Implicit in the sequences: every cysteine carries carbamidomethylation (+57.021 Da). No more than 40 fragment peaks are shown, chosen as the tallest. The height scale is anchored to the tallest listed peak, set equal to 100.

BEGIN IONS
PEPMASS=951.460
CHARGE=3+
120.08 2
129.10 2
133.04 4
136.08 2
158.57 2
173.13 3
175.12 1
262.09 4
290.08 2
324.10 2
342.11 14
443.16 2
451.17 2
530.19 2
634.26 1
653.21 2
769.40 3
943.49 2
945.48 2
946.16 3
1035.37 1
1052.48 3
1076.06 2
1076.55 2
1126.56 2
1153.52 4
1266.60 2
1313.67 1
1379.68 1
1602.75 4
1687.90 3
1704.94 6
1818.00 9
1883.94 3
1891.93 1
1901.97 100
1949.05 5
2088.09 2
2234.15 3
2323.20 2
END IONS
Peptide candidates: {"TVDKSTGKPTLYNVSLIMSDTASTCY": "90%"}
PTMs: only the fixed ones | Formula: C122H198N30O44S2 | Theoretical neutral mass: 2851.3620 Da | Intensity explained: 29% | Bond coverage: 8 of 25 | Measured neutral mass: 2851.358 Da | Order taken from the database: T1-L16, S19-D20, C25-Y26
Annotation: 133.04 C(cam) immonium, 136.08 Y immonium, 173.13 a2, 324.10 y2-H2O, 342.11 y2, 443.16 y3, 530.19 y4, 1035.37 y9, 1076.06 b20 2+, 1126.56 b21 2+, 1687.90 b16-NH3, 1704.94 b16, 1818.00 b17, 1949.05 b18, 2234.15 b21-H2O, 2323.20 b22

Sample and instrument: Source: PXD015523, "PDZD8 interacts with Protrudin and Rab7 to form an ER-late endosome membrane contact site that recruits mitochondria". Biological source: Homo sapiens. Sample conditions: strain: HCT116; material: cells; treatment: DSP crosslinking; extract: immunoprecipitation, on-bead tryptic digest. Enzymatic digestion was performed using trypsin. The instrument was Q Exactive Plus. Where isotope peaks gave a fragment's charge, it was converted to its singly charged m/z.